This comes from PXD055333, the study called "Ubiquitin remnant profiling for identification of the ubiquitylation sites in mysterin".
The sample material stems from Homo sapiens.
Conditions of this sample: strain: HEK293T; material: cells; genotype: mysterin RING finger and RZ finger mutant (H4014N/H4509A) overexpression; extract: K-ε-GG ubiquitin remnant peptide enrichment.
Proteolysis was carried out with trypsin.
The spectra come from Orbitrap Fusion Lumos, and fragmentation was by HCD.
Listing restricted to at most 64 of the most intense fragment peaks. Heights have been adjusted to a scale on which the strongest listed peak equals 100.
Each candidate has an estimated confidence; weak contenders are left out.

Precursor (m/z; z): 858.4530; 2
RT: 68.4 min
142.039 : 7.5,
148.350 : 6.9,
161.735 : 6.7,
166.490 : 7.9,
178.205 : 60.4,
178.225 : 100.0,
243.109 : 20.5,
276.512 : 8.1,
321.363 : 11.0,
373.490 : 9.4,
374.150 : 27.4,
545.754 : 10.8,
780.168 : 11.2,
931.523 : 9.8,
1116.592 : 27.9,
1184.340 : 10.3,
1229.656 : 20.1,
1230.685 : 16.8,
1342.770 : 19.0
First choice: NQMLIEEEVQK[GG]LK (likely); alternatively NQMLIEEEVQKLK[GG] (long shot)
Neutral mass: 1714.891 Da
Interpreted peaks under the best match:
1116.59: y8
374.15: b3
243.11: b2
1342.77: y10